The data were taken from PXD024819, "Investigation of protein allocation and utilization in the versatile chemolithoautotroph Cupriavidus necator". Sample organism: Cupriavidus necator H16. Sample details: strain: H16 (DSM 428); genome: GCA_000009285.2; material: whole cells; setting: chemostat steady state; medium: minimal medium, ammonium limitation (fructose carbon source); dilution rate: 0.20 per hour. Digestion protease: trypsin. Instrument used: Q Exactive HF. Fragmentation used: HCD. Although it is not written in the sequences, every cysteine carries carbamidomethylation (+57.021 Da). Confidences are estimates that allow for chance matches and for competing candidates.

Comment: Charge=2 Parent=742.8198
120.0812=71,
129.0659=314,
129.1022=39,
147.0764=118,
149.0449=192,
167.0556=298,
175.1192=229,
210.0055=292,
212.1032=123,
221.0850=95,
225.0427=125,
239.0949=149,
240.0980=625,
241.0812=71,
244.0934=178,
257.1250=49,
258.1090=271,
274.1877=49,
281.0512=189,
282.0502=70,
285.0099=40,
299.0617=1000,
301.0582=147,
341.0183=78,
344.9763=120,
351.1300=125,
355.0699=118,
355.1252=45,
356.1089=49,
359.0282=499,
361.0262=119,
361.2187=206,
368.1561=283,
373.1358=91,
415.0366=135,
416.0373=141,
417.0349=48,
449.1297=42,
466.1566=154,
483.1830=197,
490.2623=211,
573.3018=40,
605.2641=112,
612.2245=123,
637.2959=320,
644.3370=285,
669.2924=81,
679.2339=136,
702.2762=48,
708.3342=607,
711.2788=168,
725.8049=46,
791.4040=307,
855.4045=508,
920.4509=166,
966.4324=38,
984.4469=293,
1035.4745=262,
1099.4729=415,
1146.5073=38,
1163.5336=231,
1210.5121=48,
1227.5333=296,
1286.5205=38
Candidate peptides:
* EQQDEFAM(ox)ESVR (confidence 99%)
Mods: oxidation on M8; Molecular formula: C60H93N17O25S; Calculated monoisotopic mass: 1483.6249 Da; Precursor mass error: +0.1 ppm; Cleavages seen: 10 of 11; Species: Cupriavidus necator; Observed mass: 1483.625 Da; Residues whose order the peaks leave open: E1-Q2
What each peak is: imm. F (120.08), y1 (175.12), b2-H2O (240.10), b2-NH3 (241.08), int(QD) (244.09), int(QQ) (257.13), b2 (258.11), y2 (274.19), int(QDE-H2O) (355.13), y3 (361.22), b3-H2O (368.16), int(QDE) (373.14), b4-H2O (483.18), y4 (490.26), y5-CH4SO (573.30), y10-H2O 2+ (605.26), b5-H2O (612.22), y5 (637.30), y6-CH4SO (644.34), y11-H2O 2+ (669.29), y6 (708.33), y7-CH4SO (791.40), y7 (855.40), y8-CH4SO (920.45), y8-H2O (966.43), y8 (984.45), y9-CH4SO (1035.47), y9 (1099.47), y10-CH4SO (1163.53), y10-NH3 (1210.51), y10 (1227.53)